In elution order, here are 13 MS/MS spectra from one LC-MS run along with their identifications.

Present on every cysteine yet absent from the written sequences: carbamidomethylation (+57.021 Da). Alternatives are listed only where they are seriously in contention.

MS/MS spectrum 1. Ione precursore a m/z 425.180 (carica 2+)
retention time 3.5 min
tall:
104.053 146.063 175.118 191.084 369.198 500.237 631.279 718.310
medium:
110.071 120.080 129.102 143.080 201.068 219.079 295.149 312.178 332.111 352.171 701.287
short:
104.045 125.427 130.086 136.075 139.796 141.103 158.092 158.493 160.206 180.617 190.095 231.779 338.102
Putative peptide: MSMMGHR, probability 0.99
Share of listed intensity explained: 81%
Bonds covered: 6 of 6
What each peak is: 175.118 -> y1+, 312.178 -> y2+, 369.198 -> y3+, 500.237 -> y4+, 631.279 -> y5+, 718.310 -> y6+, 219.079 -> b2+, 158.092 -> y1-NH3+, 295.149 -> y2-NH3+, 352.171 -> y3-NH3+, 701.287 -> y6-NH3+, 201.068 -> b2-H2O+, 332.111 -> b3-H2O+, 191.084 -> a2+, 104.053 -> M immonium, 110.071 -> H immonium

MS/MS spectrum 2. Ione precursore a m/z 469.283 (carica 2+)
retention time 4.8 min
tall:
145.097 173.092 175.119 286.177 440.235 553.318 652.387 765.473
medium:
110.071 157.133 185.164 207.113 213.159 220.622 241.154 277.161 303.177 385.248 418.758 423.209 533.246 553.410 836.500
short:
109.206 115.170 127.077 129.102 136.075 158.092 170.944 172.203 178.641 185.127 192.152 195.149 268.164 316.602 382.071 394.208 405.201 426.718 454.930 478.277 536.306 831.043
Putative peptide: TALVIHQR, probability 0.99
Share of listed intensity explained: 86%
Bonds covered: 7 of 7
What each peak is: 175.119 -> y1+, 303.177 -> y2+, 440.235 -> y3+, 553.318 -> y4+, 277.161 -> y4++, 652.387 -> y5+, 765.473 -> y6+, 836.500 -> y7+, 418.758 -> y7++, 173.092 -> b2+, 286.177 -> b3+, 385.248 -> b4+, 158.092 -> y1-NH3+, 423.209 -> y3-NH3+, 268.164 -> b3-H2O+, 145.097 -> a2+, 157.133 -> internal-AL-CO, 185.127 -> internal-AL, 185.164 -> internal-LV-CO, 213.159 -> internal-LV, 478.277 -> internal-VIHQ, 110.071 -> H immonium

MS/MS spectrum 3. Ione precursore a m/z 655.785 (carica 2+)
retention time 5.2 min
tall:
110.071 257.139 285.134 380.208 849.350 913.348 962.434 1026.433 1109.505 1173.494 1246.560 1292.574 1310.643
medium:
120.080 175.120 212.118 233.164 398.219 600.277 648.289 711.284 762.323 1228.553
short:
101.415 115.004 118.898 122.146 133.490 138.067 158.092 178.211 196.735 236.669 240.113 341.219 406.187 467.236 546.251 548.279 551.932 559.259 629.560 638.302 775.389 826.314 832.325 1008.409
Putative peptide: HFLSDTGM(ox)ACR, probability 0.99
Share of listed intensity explained: 74%
Bonds covered: 7 of 10
What each peak is: 175.120 -> y1+, 406.187 -> y3+, 711.284 -> y6+, 826.314 -> y7+, 913.348 -> y8+, 1026.433 -> y9+, 1173.494 -> y10+, 285.134 -> b2+, 398.219 -> b3+, 600.277 -> b5+, 158.092 -> y1-NH3+, 762.323 -> y7-CH4SO+, 849.350 -> y8-CH4SO+, 962.434 -> y9-CH4SO+, 1008.409 -> y9-H2O+, 1109.505 -> y10-CH4SO+, 380.208 -> b3-H2O+, 467.236 -> b4-H2O+, 257.139 -> a2+, 110.071 -> H immonium, 120.080 -> F immonium

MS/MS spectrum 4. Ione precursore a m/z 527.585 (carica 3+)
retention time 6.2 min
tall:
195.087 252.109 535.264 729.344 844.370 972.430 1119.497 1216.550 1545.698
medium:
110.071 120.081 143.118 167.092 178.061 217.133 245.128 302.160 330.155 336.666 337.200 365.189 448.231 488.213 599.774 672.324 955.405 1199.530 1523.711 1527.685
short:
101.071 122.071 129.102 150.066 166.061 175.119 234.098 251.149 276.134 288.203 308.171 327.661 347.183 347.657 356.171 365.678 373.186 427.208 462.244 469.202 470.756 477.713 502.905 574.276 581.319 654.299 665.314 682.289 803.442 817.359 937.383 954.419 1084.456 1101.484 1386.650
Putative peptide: GHGIPFQDGHSCLR, probability 0.99
Share of listed intensity explained: 80%
Bonds covered: 13 of 13
What each peak is: 175.119 -> y1+, 288.203 -> y2+, 448.231 -> y3+, 535.264 -> y4+, 672.324 -> y5+, 336.666 -> y5++, 729.344 -> y6+, 844.370 -> y7+, 972.430 -> y8+, 1119.497 -> y9+, 1216.550 -> y10+, 665.314 -> y11++, 1386.650 -> y12+, 1523.711 -> y13+, 195.087 -> b2+, 252.109 -> b3+, 365.189 -> b4+, 462.244 -> b5+, 327.661 -> y5-H2O++, 356.171 -> y6-H2O++, 954.419 -> y8-H2O+, 955.405 -> y8-NH3+, 477.713 -> y8-H2O++, 1101.484 -> y9-H2O+, 1199.530 -> y10-NH3+, 599.774 -> y10-H2O++, 234.098 -> b3-H2O+, 347.183 -> b4-H2O+, 167.092 -> a2+, 337.200 -> a4+, 217.133 -> internal-PF-CO, 245.128 -> internal-PF, 276.134 -> internal-FQ, 308.171 -> internal-HGI, 373.186 -> internal-PFQ, 488.213 -> internal-PFQD, 682.289 -> internal-PFQDGH, 101.071 -> Q immonium, 110.071 -> H immonium, 120.081 -> F immonium

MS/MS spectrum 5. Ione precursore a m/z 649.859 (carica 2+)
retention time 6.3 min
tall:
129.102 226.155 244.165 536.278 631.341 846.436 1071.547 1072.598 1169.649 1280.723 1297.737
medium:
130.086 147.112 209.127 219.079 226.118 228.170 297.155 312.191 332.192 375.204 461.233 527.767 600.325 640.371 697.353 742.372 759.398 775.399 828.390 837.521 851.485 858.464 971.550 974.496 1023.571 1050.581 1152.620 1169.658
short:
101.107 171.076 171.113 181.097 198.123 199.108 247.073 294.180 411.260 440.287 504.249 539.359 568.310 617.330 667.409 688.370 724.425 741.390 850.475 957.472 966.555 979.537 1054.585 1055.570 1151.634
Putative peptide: VKPQASALEMPK, probability 0.99
Share of listed intensity explained: 39%
Bonds covered: 11 of 11
What each peak is: 147.112 -> y1+, 244.165 -> y2+, 375.204 -> y3+, 504.249 -> y4+, 617.330 -> y5+, 688.370 -> y6+, 775.399 -> y7+, 846.436 -> y8+, 974.496 -> y9+, 1071.547 -> y10+, 536.278 -> y10++, 600.325 -> y11++, 228.170 -> b2+, 129.102 -> y1-H2O+, 130.086 -> y1-NH3+, 957.472 -> y9-NH3+, 527.767 -> y10-NH3++, 297.155 -> internal-PQA, 568.310 -> internal-PQASAL, 101.107 -> K immonium
Another precursor seems to contribute: KPTLVQGLEGQK, charge 2, m/z 649.38; its peaks: 226.155 -> b2+, 332.192 -> y3+, 440.287 -> b4+, 461.233 -> y4+, 631.341 -> y6+, 667.409 -> b6+, 759.398 -> y7+, 837.521 -> b8+, 858.464 -> y8+, 966.555 -> b9+, 971.550 -> y9+, 1072.598 -> y10+, 1151.634 -> b11+, 1169.649 -> y11+

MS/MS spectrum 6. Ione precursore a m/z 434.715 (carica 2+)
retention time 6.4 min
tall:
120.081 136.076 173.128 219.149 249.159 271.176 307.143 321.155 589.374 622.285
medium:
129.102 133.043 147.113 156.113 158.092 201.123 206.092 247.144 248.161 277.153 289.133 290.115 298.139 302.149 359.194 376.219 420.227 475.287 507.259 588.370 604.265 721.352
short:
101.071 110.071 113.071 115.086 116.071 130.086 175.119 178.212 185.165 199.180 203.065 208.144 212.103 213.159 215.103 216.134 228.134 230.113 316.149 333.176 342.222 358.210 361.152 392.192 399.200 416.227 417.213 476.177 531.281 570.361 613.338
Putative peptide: FVDSICK, probability 0.99
Share of listed intensity explained: 55%
Bonds covered: 6 of 6
What each peak is: 147.113 -> y1+, 307.143 -> y2+, 420.227 -> y3+, 507.259 -> y4+, 622.285 -> y5+, 721.352 -> y6+, 247.144 -> b2+, 129.102 -> y1-H2O+, 130.086 -> y1-NH3+, 289.133 -> y2-H2O+, 290.115 -> y2-NH3+, 219.149 -> a2+, 173.128 -> internal-SI-CO, 201.123 -> internal-SI, 203.065 -> internal-DS, 215.103 -> internal-VD, 298.139 -> internal-DSI-H2O, 316.149 -> internal-DSI, 361.152 -> internal-SIC, 476.177 -> internal-DSIC, 120.081 -> F immonium, 133.043 -> C(cam) immonium

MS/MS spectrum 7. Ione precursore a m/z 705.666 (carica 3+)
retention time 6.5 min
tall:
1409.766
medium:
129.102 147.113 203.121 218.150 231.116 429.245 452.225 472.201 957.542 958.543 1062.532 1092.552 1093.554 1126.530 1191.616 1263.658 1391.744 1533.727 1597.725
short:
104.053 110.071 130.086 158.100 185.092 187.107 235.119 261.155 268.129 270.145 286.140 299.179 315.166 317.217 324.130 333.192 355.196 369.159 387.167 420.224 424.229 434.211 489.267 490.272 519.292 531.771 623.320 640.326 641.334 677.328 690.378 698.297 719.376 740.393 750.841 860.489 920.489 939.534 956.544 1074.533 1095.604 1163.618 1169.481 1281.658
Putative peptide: MVSSLPSTADPSHQTM(ox)PANK, probability 0.90
Share of listed intensity explained: 25%
Bonds covered: 8 of 19
What each peak is: 147.113 -> y1+, 261.155 -> y2+, 429.245 -> y4+, 677.328 -> y6+, 1126.530 -> y10+, 750.841 -> y14++, 1597.725 -> y15+, 231.116 -> b2+, 129.102 -> y1-H2O+, 130.086 -> y1-NH3+, 315.166 -> y3-NH3+, 1062.532 -> y10-CH4SO+, 1533.727 -> y15-CH4SO+, 387.167 -> b4-H2O+, 203.121 -> a2+, 104.053 -> M immonium, 110.071 -> H immonium

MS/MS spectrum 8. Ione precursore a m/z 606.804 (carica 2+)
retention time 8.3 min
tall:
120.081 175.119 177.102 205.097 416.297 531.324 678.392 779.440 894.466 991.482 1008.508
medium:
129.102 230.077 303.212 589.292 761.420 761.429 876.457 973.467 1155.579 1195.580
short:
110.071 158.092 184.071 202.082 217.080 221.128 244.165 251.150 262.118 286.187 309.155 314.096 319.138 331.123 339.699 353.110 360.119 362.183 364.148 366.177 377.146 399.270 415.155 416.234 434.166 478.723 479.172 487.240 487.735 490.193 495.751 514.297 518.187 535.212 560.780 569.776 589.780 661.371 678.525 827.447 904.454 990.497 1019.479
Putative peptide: GFNDTFDLKR, probability 0.99
Share of listed intensity explained: 87%
Bonds covered: 9 of 9
What each peak is: 175.119 -> y1+, 303.212 -> y2+, 416.297 -> y3+, 531.324 -> y4+, 678.392 -> y5+, 339.699 -> y5++, 779.440 -> y6+, 894.466 -> y7+, 1008.508 -> y8+, 1155.579 -> y9+, 205.097 -> b2+, 319.138 -> b3+, 434.166 -> b4+, 535.212 -> b5+, 158.092 -> y1-NH3+, 286.187 -> y2-NH3+, 399.270 -> y3-NH3+, 514.297 -> y4-NH3+, 661.371 -> y5-NH3+, 761.429 -> y6-H2O+, 876.457 -> y7-H2O+, 990.497 -> y8-H2O+, 991.482 -> y8-NH3+, 495.751 -> y8-H2O++, 569.776 -> y9-NH3++, 518.187 -> b5-NH3+, 177.102 -> a2+, 202.082 -> internal-ND-CO, 217.080 -> internal-DT, 230.077 -> internal-ND, 262.118 -> internal-FN, 331.123 -> internal-NDT, 364.148 -> internal-DTF, 377.146 -> internal-FND, 120.081 -> F immonium

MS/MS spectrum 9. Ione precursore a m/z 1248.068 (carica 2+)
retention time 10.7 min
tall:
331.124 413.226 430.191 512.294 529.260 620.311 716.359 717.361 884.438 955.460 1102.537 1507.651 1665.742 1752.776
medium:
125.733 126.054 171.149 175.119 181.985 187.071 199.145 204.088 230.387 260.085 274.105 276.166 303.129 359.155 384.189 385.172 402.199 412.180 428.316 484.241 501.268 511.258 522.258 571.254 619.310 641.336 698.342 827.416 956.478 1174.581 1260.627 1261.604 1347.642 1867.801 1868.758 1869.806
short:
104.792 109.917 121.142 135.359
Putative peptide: VVGSDAVDSGTCSSAFAGWEVHTR, probability 0.99
Share of listed intensity explained: 44%
Bonds covered: 14 of 23
What each peak is: 175.119 -> y1+, 276.166 -> y2+, 413.226 -> y3+, 512.294 -> y4+, 641.336 -> y5+, 827.416 -> y6+, 884.438 -> y7+, 1102.537 -> y9+, 1347.642 -> y12+, 1665.742 -> y15+, 1752.776 -> y16+, 1867.801 -> y17+, 199.145 -> b2+, 529.260 -> b6+, 171.149 -> a2+, 501.268 -> a6+, 187.071 -> internal-DA, 260.085 -> internal-GSD, 274.105 -> internal-SDA, 331.124 -> internal-GSDA, 359.155 -> internal-VGSD

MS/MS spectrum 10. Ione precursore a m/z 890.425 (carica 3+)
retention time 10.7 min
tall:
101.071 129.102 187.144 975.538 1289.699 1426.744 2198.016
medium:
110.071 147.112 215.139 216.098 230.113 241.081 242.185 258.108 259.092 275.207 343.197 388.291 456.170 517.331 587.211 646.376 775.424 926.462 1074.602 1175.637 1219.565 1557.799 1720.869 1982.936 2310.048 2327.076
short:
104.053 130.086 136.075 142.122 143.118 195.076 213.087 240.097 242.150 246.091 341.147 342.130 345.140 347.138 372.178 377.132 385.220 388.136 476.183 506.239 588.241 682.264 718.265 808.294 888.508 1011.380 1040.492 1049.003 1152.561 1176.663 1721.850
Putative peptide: TLQETNMMYMHNTVSLEEELKK, probability 0.99
Share of listed intensity explained: 88%
Bonds covered: 20 of 21
What each peak is: 147.112 -> y1+, 275.207 -> y2+, 388.291 -> y3+, 517.331 -> y4+, 646.376 -> y5+, 775.424 -> y6+, 888.508 -> y7+, 975.538 -> y8+, 1074.602 -> y9+, 1175.637 -> y10+, 1289.699 -> y11+, 1426.744 -> y12+, 1557.799 -> y13+, 1720.869 -> y14+, 926.462 -> y15++, 1982.936 -> y16+, 1049.003 -> y17++, 2198.016 -> y18+, 2327.076 -> y19+, 215.139 -> b2+, 343.197 -> b3+, 129.102 -> y1-H2O+, 130.086 -> y1-NH3+, 1040.492 -> y17-NH3++, 2310.048 -> y19-NH3+, 1219.565 -> y20-NH3++, 682.264 -> b11-NH3++, 187.144 -> a2+, 216.098 -> internal-TN, 230.113 -> internal-QE-CO, 240.097 -> internal-QE-H2O, 241.081 -> internal-EE-H2O, 242.150 -> internal-LQ, 242.185 -> internal-LK, 246.091 -> internal-NM, 258.108 -> internal-QE, 259.092 -> internal-EE, 345.140 -> internal-ETN, 347.138 -> internal-TNM, 372.178 -> internal-LEE, 377.132 -> internal-NMM, 388.136 -> internal-EEE, 476.183 -> internal-ETNM, 101.071 -> Q immonium, 104.053 -> M immonium, 110.071 -> H immonium, 136.075 -> Y immonium

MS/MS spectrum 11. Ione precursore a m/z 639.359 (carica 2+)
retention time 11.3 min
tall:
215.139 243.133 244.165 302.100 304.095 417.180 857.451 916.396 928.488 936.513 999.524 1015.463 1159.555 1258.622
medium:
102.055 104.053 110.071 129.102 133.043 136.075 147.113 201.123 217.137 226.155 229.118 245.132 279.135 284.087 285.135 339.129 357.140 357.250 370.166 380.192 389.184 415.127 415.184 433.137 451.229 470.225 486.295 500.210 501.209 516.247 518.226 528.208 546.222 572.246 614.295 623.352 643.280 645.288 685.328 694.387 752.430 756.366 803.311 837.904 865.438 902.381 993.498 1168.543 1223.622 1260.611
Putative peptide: DLLPSPAGPVPSK, probability 0.85; alternatively DLLPSPAGPVSPK, probability 0.05
The order of two neighbouring residues is in doubt.
Share of listed intensity explained: 9%
Bonds covered: 4 of 12
What each peak is under the best match: 147.113 -> y1+, 752.430 -> y8+, 936.513 -> y10+, 229.118 -> b2+, 129.102 -> y1-H2O+, 201.123 -> a2+

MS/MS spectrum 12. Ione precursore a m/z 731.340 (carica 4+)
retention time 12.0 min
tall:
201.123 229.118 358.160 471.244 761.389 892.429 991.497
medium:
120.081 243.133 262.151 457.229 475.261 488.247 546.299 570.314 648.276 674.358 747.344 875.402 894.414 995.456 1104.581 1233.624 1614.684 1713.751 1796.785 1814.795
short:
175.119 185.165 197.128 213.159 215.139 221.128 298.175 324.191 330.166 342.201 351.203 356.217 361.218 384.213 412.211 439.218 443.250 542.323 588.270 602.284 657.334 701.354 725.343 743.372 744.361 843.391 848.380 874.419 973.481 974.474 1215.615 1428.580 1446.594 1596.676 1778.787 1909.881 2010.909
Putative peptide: EEAGKLDFCDGHSPAVTITFVCPSER, probability 0.90
Share of listed intensity explained: 17%
Bonds covered: 10 of 25
What each peak is: 175.119 -> y1+, 488.247 -> y4+, 648.276 -> y5+, 747.344 -> y6+, 894.414 -> y7+, 995.456 -> y8+, 1446.594 -> b13+, 1614.684 -> b15+, 1713.751 -> b16+, 1814.795 -> b17+, 725.343 -> b7-H2O+, 1428.580 -> b13-H2O+, 1596.676 -> b15-H2O+, 848.380 -> b16-H2O++, 1796.785 -> b17-H2O+, 1909.881 -> b18-H2O+, 2010.909 -> b19-H2O+, 120.081 -> F immonium

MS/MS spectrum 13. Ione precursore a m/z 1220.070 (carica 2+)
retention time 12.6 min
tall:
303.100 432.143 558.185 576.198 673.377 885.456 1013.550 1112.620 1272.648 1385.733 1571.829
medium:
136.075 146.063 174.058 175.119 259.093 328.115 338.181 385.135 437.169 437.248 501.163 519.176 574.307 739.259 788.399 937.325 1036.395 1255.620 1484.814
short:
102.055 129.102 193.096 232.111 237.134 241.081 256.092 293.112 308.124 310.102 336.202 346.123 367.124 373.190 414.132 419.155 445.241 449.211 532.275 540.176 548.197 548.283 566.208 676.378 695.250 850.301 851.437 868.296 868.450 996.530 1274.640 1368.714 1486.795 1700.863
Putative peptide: (ac)-MEESGYESVLCVKPDVHVYR, probability 0.99
Share of listed intensity explained: 90%
Bonds covered: 18 of 19
What each peak is: 175.119 -> y1+, 338.181 -> y2+, 437.248 -> y3+, 574.307 -> y4+, 673.377 -> y5+, 788.399 -> y6+, 885.456 -> y7+, 1013.550 -> y8+, 1112.620 -> y9+, 1272.648 -> y10+, 1385.733 -> y11+, 1571.829 -> y13+, 1700.863 -> y14+, 174.058 -> b1+, 303.100 -> b2+, 432.143 -> b3+, 519.176 -> b4+, 576.198 -> b5+, 739.259 -> b6+, 868.296 -> b7+, 996.530 -> y8-NH3+, 1255.620 -> y10-NH3+, 1368.714 -> y11-NH3+, 414.132 -> b3-H2O+, 501.163 -> b4-H2O+, 558.185 -> b5-H2O+, 937.325 -> b8-H2O+, 1036.395 -> b9-H2O+, 146.063 -> a1+, 548.197 -> a5+, 237.134 -> internal-VH, 241.081 -> internal-EE-H2O, 259.093 -> internal-EE, 293.112 -> internal-YE, 308.124 -> internal-SGY, 328.115 -> internal-EES-H2O, 336.202 -> internal-VHV, 346.123 -> internal-EES, 373.190 -> internal-VLC, 437.169 -> internal-ESGY, 449.211 -> internal-PDVH, 548.283 -> internal-PDVHV, 102.055 -> E immonium, 136.075 -> Y immonium

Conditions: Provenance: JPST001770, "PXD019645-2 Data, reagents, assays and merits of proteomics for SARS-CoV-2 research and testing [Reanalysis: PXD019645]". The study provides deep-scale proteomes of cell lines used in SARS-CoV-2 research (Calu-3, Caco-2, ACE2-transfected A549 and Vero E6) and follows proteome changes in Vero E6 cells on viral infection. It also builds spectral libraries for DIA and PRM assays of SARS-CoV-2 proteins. The enzyme used for digestion was trypsin. These spectra were measured on Orbitrap Fusion Lumos.